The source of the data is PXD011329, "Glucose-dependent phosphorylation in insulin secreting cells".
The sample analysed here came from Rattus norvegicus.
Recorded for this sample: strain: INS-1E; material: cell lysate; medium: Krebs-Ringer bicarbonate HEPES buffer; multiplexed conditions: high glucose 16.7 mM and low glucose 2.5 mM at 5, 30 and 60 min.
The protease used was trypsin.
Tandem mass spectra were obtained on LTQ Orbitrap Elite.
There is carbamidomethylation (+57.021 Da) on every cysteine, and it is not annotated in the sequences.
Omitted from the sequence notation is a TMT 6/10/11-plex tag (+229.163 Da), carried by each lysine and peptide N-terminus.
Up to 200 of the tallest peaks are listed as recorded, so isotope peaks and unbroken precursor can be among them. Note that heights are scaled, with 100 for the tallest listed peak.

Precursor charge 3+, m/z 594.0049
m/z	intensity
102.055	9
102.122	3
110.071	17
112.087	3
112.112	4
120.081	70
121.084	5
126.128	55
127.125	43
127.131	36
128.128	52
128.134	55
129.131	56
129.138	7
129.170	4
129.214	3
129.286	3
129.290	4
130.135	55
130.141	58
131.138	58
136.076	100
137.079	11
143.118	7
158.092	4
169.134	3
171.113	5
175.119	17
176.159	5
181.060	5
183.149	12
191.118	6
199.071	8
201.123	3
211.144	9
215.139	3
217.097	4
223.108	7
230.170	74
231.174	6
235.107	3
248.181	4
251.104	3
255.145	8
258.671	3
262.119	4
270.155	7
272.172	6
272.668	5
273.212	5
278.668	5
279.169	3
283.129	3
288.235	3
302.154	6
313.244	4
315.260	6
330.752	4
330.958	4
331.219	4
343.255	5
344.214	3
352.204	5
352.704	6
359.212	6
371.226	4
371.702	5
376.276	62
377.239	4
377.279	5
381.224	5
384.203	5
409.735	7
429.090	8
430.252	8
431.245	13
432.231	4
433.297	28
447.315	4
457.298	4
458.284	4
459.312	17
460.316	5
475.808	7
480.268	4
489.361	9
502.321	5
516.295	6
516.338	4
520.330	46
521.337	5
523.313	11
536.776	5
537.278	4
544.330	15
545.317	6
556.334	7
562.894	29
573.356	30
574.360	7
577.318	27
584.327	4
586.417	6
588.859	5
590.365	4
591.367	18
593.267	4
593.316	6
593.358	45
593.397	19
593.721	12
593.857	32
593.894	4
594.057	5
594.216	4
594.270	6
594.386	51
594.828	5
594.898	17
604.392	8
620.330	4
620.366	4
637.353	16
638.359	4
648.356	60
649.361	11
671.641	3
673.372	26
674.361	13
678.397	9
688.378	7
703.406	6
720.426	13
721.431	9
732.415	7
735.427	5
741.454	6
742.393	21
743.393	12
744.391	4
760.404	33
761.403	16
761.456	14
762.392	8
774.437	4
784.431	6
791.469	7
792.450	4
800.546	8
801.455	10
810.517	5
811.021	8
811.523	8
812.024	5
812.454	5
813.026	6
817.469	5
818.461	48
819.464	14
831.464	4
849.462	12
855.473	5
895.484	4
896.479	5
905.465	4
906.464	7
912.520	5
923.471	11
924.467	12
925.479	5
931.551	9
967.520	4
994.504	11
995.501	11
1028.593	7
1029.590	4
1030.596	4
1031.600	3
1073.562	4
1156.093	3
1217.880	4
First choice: EAFAIGLGGGSASGK, probability 99%
Mods: only the fixed ones; Precursor error: -0.2 ppm; Share of listed intensity explained: 47%; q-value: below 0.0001; Protein's organism: Rattus norvegicus; Neutral mass: 1778.993 Da; Order not shown by the fragments: I5-G6
Assignments:
- 102.055: imm(E)
- 120.081: imm(F)
- 121.084: imm(F)+i
- 126.128: reporter
- 127.125: reporter
- 127.131: reporter
- 128.128: reporter
- 128.134: reporter
- 129.131: reporter
- 129.138: reporter
- 130.135: reporter
- 130.141: reporter
- 131.138: reporter
- 230.170: whole tag
- 231.174: whole tag+i
- 331.219: a1
- 359.212: b1
- 376.276: y1
- 377.279: y1+i
- 430.252: b2
- 433.297: y2
- 502.321: y3-18
- 520.330: y3
- 521.337: y3+i
- 573.356: y4-18
- 574.360: y4-18+i
- 577.318: b3
- 591.367: y4
- 648.356: b4
- 649.361: b4+i
- 678.397: y5
- 735.427: y6
- 774.437: y7-18
- 818.461: b6
- 819.464: b6+i
- 849.462: y8
- 931.551: b7